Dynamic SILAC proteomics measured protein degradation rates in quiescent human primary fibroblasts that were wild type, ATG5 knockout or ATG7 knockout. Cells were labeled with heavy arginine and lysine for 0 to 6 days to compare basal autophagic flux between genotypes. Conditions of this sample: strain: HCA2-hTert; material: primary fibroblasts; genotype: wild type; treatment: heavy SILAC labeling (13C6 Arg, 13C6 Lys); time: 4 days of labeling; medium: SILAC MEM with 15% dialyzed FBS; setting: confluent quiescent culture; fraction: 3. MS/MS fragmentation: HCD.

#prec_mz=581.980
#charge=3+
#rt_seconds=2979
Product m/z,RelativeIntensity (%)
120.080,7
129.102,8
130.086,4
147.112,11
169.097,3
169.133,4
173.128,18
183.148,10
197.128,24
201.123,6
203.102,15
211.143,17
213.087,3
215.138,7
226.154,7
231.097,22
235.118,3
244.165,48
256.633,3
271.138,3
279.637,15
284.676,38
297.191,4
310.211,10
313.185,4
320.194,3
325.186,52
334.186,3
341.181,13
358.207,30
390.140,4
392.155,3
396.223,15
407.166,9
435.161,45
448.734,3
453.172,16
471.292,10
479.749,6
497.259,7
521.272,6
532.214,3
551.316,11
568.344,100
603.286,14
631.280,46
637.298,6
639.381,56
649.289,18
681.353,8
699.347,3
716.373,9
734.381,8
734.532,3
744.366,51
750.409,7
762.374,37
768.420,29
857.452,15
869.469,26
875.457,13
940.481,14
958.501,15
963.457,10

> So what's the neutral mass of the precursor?
Mass (neutral) 1742.918 Da, computed as (m/z − 1.00728) × 3.

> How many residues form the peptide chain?
It contains 15 residues.

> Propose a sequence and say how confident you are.
[Carbamyl]-EEHPILLTEAPLNPK
Confidence: 99%
Next best: none

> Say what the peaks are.
* 568.34 = y5
* 639.38 = y6
* 325.19 = int. PLN
* 744.37 = b6-H2O
* 244.17 = y2
* 631.28 = b5-H2O
* 284.68 = y5²⁺
* 762.37 = b6
* 358.21 = y3
* 768.42 = y7
* 869.47 = y8
* 197.13 = int. LT-H2O
* 231.10 = int. TE
* 649.29 = b5
* 211.14 = int. PI
* 396.22 = int. APLN
* 857.45 = b7-H2O
* 203.10 = int. TE-CO
* 958.50 = b8-H2O
* 875.46 = b7
* 341.18 = y3-NH3
* 147.11 = y1
* 551.32 = y5-NH3
* 183.15 = int. PI-CO
* 471.29 = y4
* 734.38 = a6
* 129.10 = y1-H2O
* 215.14 = int. LT
* 226.15 = y2-H2O
* 750.41 = y7-H2O
* 479.75 = b8-H2O²⁺
* 130.09 = y1-NH3
* 235.12 = int. HP
* 213.09 = int. TE-H2O
* 169.10 = int. AP
* 320.19 = y6²⁺

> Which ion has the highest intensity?
The identity of the m/z 568.344 peak is y5: the last 5 residues (PLNPK), charge 1+.

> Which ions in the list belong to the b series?
b5, b6 and b7.

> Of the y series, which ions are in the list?
y1, y2, y3, y4, y5, y6, y7 and y8.